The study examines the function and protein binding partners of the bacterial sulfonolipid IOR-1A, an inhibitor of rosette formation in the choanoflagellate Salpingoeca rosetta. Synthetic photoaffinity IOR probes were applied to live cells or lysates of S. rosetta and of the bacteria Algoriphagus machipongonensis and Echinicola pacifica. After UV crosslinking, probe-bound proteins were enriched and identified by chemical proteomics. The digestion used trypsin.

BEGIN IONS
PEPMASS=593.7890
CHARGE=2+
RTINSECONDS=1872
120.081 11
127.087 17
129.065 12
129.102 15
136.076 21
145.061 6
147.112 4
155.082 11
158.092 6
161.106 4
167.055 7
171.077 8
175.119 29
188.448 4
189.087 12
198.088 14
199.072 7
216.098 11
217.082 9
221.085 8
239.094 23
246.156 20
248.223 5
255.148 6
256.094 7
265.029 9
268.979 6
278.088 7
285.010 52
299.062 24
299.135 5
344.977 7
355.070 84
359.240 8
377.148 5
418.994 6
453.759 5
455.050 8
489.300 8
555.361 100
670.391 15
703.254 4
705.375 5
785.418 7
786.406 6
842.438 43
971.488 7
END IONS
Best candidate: AGSEGDDPVIAR (confidence 99%)
Modified residues: none | Formula: C48H79N15O20 | Calculated mass: 1185.5626 Da | Bond coverage: 9 of 11 | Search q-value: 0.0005
Peak annotations: 175.119 [y1] | 246.156 [y2] | 359.240 [y3] | 555.361 [y5] | 670.391 [y6] | 785.418 [y7] | 842.438 [y8] | 971.488 [y9] | 129.065 [b2] | 216.098 [b3] | 158.092 [y1-NH3] | 198.088 [b3-H2O]